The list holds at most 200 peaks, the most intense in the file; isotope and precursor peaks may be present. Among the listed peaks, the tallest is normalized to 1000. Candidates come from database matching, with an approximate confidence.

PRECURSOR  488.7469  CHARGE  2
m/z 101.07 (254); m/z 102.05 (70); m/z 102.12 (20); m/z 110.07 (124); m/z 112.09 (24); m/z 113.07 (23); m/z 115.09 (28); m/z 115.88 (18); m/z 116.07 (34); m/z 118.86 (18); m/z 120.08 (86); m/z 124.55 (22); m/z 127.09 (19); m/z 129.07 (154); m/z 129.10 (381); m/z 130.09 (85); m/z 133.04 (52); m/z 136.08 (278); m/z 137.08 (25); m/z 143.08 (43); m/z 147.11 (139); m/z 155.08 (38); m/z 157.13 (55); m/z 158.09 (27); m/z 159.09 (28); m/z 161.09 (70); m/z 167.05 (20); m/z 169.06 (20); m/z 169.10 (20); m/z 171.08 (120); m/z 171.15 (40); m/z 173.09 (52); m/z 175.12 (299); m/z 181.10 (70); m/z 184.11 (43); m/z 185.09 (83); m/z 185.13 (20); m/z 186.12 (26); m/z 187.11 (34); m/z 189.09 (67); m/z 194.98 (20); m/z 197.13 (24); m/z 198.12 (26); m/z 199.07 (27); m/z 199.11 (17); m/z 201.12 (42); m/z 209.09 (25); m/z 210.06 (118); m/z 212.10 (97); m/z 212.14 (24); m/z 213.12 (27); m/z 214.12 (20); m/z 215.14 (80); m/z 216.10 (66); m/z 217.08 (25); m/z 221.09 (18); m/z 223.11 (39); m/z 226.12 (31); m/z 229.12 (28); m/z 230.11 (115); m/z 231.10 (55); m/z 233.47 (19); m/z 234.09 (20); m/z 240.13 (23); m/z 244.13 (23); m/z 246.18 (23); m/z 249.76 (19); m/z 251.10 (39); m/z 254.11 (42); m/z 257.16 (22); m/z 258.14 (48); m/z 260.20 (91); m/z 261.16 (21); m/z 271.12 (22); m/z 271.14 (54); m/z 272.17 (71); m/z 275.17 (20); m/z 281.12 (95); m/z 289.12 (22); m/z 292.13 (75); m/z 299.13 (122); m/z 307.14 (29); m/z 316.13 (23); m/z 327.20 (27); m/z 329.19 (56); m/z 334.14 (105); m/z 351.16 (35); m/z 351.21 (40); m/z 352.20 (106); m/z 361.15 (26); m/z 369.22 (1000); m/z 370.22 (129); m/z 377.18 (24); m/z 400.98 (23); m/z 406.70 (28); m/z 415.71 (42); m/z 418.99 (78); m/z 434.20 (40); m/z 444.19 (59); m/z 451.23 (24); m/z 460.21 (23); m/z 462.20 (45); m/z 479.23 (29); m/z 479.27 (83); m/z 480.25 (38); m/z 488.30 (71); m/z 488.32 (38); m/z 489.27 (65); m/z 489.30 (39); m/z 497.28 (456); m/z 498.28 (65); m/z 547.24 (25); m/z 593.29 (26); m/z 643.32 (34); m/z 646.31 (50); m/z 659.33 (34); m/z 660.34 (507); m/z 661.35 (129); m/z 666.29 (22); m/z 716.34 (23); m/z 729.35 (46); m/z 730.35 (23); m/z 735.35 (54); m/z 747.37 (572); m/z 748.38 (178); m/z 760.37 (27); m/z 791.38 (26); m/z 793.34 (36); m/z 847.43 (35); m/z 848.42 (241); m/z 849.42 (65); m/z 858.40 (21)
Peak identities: 175.12 -> y1, 272.17 -> y2, 369.22 -> y3, 497.28 -> y4, 660.34 -> y5, 747.37 -> y6, 848.42 -> y7, 129.07 -> b2, 230.11 -> b3, 158.09 -> y1-NH3, 351.21 -> y3-H2O, 352.20 -> y3-NH3, 479.27 -> y4-H2O, 480.25 -> y4-NH3, 643.32 -> y5-NH3, 415.71 -> y7-H2O++, 451.23 -> y8-H2O++, 212.10 -> b3-H2O, 299.13 -> b4-H2O, 462.20 -> b5-H2O, 101.07 -> a2, 155.08 -> AT-H2O internal, 161.09 -> TS-CO internal, 171.08 -> TS-H2O internal, 173.09 -> AT internal, 189.09 -> TS internal, 198.12 -> QP-CO internal, 223.11 -> SY-CO internal, 226.12 -> QP internal, 251.10 -> SY internal, 292.13 -> YQ internal, 112.09 -> imm. R-NH3, 136.08 -> imm. Y, 137.08 -> imm. Y M+1, 370.22 -> y3 M+1, 498.28 -> y4 M+1, 661.35 -> y5 M+1, 748.38 -> y6 M+1, 849.42 -> y7 M+1
Candidate: GATSYQPPR
Probability correct: 0.99
Runners-up: none
Backbone bonds with an ion: 7 of 8; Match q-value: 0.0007; From protein: PDZ and LIM domain protein 5-like isoform X1 (LOC116308055, A0A6P8J2Q6); Protein positions: 121-129; Precursor neutral mass: 975.479 Da; Order not shown by the fragments: G1-A2

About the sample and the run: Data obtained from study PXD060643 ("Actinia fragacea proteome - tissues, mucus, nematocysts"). This one is from Actinia fragacea. Sample details: extract: SDT buffer protein extract, trypsin digest. Protease: trypsin. Instrument used: Q Exactive HF.